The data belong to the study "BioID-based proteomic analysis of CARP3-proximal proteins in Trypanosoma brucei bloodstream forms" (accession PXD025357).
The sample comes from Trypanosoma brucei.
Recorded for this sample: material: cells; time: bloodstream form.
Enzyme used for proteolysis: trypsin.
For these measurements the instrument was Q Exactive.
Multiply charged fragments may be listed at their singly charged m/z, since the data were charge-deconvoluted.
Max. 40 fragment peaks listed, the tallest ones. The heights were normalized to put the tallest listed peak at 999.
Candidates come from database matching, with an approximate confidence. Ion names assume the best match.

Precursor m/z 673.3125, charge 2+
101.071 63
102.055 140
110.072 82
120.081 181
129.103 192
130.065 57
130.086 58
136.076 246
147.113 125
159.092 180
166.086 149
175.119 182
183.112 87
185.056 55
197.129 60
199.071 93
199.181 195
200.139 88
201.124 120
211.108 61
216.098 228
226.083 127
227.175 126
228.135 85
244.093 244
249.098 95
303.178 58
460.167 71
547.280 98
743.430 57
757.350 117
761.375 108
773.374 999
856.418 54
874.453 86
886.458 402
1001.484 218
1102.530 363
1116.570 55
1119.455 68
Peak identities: 773.374 y5 | 886.458 y6 | 1102.530 y8 | 244.093 b2 | 216.098 a2 | 1001.484 y7 | 175.119 y1 | 159.092 imm W | 102.055 imm E | 226.083 b2-H2O | 547.280 y3 | 460.167 b4
Peptide candidates: {"NETDLPEWWR": 0.99}
Chemical formula: C61H84N16O19; Precursor mass error: +0.4 ppm; Explained intensity: 54%; Bonds covered: 6 of 9; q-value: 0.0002; Neutral mass: 1344.610 Da